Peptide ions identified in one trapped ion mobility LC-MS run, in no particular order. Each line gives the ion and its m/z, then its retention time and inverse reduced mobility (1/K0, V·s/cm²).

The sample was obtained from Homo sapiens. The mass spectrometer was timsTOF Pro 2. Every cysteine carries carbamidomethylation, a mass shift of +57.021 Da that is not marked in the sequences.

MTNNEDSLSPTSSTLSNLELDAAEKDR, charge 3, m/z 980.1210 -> 1/K0 1.108, RT 72.2 min
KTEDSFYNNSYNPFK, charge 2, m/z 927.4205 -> 1/K0 1.135, RT 61.7 min
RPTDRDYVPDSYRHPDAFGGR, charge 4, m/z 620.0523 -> 1/K0 0.921, RT 43.3 min
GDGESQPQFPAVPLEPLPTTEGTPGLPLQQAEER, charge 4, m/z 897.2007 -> 1/K0 1.090, RT 95.9 min
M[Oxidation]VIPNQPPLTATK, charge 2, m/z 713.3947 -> 1/K0 1.013, RT 55.9 min
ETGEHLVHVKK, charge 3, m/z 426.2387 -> 1/K0 0.731, RT 26.6 min
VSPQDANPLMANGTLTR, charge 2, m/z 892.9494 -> 1/K0 1.118, RT 64.2 min
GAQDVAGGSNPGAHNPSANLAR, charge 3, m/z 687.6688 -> 1/K0 0.909, RT 38.1 min
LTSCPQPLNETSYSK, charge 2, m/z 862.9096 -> 1/K0 1.081, RT 48.7 min
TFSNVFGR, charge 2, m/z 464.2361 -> 1/K0 0.838, RT 54.5 min
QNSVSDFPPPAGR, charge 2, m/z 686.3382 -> 1/K0 0.996, RT 47.2 min
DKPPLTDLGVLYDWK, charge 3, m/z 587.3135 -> 1/K0 0.911, RT 87.4 min
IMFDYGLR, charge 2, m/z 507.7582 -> 1/K0 0.885, RT 68.5 min
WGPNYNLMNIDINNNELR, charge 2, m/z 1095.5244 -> 1/K0 1.248, RT 86.8 min
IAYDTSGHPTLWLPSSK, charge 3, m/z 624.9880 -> 1/K0 0.877, RT 67.2 min
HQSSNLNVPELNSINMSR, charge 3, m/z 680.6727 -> 1/K0 0.977, RT 64.1 min
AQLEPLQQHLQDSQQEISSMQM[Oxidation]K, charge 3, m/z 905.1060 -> 1/K0 1.026, RT 65.7 min
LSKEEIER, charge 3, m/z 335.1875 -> 1/K0 0.708, RT 27.6 min
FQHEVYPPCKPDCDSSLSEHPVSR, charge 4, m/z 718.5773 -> 1/K0 0.986, RT 45.7 min
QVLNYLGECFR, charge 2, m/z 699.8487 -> 1/K0 1.008, RT 71.2 min
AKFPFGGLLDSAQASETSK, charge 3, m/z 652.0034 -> 1/K0 0.883, RT 74.6 min
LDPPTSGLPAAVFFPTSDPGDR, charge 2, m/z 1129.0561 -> 1/K0 1.228, RT 92.5 min
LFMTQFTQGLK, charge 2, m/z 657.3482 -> 1/K0 0.972, RT 77.0 min
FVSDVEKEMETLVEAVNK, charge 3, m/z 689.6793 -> 1/K0 0.962, RT 96.1 min
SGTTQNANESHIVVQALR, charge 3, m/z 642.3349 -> 1/K0 0.906, RT 49.6 min
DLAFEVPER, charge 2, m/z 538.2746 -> 1/K0 0.878, RT 65.1 min
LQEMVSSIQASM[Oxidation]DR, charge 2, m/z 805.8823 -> 1/K0 1.070, RT 54.0 min
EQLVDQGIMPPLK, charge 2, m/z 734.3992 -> 1/K0 1.054, RT 72.2 min
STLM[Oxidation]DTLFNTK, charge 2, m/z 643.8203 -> 1/K0 0.970, RT 63.9 min
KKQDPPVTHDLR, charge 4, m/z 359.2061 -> 1/K0 0.718, RT 21.3 min
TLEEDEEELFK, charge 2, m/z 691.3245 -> 1/K0 1.062, RT 68.2 min
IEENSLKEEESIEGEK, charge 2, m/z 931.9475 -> 1/K0 1.161, RT 45.1 min
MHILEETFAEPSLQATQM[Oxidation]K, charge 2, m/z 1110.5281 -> 1/K0 1.247, RT 70.6 min
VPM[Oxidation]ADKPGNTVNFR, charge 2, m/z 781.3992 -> 1/K0 1.055, RT 40.0 min
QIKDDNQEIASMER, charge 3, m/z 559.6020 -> 1/K0 0.840, RT 40.7 min
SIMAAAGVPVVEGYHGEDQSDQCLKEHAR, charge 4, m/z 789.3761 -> 1/K0 1.032, RT 58.7 min
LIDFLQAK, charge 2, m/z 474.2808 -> 1/K0 0.850, RT 68.9 min
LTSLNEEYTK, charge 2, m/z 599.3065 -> 1/K0 0.958, RT 42.4 min
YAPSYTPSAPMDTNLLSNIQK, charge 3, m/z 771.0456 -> 1/K0 1.009, RT 80.1 min
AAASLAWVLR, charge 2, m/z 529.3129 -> 1/K0 0.925, RT 74.5 min
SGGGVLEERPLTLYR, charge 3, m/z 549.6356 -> 1/K0 0.886, RT 61.6 min
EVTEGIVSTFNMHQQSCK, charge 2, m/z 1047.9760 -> 1/K0 1.286, RT 60.0 min
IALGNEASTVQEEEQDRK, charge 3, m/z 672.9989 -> 1/K0 0.936, RT 48.3 min
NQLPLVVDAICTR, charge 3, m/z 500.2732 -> 1/K0 0.854, RT 77.4 min
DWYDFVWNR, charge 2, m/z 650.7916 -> 1/K0 0.952, RT 91.7 min